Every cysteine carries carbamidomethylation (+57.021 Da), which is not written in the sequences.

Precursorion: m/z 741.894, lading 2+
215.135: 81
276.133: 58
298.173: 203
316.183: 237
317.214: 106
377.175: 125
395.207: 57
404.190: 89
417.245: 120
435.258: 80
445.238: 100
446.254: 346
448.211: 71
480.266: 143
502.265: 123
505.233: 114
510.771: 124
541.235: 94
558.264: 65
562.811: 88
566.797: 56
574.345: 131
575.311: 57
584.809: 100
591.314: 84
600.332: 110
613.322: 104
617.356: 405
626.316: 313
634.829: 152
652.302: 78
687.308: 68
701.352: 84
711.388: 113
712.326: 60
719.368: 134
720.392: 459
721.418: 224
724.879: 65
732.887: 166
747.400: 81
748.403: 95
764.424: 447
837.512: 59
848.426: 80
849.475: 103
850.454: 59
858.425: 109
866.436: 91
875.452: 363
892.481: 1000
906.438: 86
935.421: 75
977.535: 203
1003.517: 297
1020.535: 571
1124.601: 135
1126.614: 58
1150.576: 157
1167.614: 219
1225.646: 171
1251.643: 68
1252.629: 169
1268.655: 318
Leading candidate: TITFQQFK(carb)EAVK, 0.90
Mods: carbamylation on K8; Monoisotopic mass: 1481.7878 Da; Bonds covered: 8 of 11
Peak annotations: 317.214 is y(3), 446.254 is y(4), 617.356 is y(5), 764.424 is y(6), 892.481 is y(7), 1020.535 is y(8), 510.771 is y(8)++, 1167.614 is y(9), 1268.655 is y(10), 634.829 is y(10)++, 215.135 is b(2), 316.183 is b(3), 591.314 is b(5), 719.368 is b(6), 866.436 is b(7), 600.332 is y(5)-NH3, 747.400 is y(6)-NH3, 875.452 is y(7)-NH3, 1003.517 is y(8)-NH3, 502.265 is y(8)-NH3++, 1150.576 is y(9)-NH3, 575.311 is y(9)-H2O++, 1251.643 is y(10)-NH3, 626.316 is y(10)-NH3++, 298.173 is b(3)-H2O, 445.238 is b(4)-H2O, 701.352 is b(6)-H2O, 848.426 is b(7)-H2O, 732.887 is precursor-H2O++, 276.133 is int FQ, 404.190 is int FQQ, 505.233 is int TFQQ

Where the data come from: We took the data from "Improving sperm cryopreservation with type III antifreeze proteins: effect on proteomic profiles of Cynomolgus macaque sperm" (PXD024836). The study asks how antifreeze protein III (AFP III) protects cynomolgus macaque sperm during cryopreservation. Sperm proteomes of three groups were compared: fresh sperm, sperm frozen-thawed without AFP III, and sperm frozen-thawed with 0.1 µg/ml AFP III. Conditions of this sample: organism: Macaca fascicularis; material: sperm. Protein digestion was performed with trypsin. Recorded on timsTOF Pro.